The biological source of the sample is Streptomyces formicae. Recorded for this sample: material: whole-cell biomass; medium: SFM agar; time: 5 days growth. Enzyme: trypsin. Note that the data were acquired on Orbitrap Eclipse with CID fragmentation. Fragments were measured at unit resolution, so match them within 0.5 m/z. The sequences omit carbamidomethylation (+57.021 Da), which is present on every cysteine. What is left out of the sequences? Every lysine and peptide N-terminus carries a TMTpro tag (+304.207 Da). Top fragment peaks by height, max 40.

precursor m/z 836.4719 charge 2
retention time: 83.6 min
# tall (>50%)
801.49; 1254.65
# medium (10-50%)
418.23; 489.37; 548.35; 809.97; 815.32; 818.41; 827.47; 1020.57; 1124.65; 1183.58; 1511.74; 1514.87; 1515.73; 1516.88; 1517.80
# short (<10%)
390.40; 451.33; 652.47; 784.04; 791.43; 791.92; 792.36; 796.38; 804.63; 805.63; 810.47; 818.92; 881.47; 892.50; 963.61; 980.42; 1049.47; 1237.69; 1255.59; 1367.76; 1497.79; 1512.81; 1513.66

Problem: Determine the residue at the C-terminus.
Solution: Residue: arginine (R).

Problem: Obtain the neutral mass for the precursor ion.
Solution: First m/z − 1.00728, then × 2: 1670.929 Da.

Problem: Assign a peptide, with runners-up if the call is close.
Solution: IAYGATGGELFLR (high, 99%)

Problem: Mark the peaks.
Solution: 1254.65 -> y12, 1124.65 -> b9, 548.35 -> y4, 827.47 -> parent-H2O^2, 418.23 -> b1 or y3-NH3, 1183.58 -> y11, 1020.57 -> y10, 489.37 -> b2, 1497.79 -> b12, 652.47 -> b3, 791.43 -> y7, 390.40 -> a1, 1255.59 -> y12+i, 892.50 -> y8, 881.47 -> b6, 963.61 -> y9, 1237.69 -> b10, 1367.76 -> b11-NH3

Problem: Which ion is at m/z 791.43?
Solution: Assignment for m/z 791.43: y7, i.e. the last 7 residues (GGELFLR), charge 1+.

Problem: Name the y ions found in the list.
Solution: y4, y7, y8, y9, y10, y11 and y12.

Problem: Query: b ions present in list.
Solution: b2, b3, b6, b9, b10 and b12.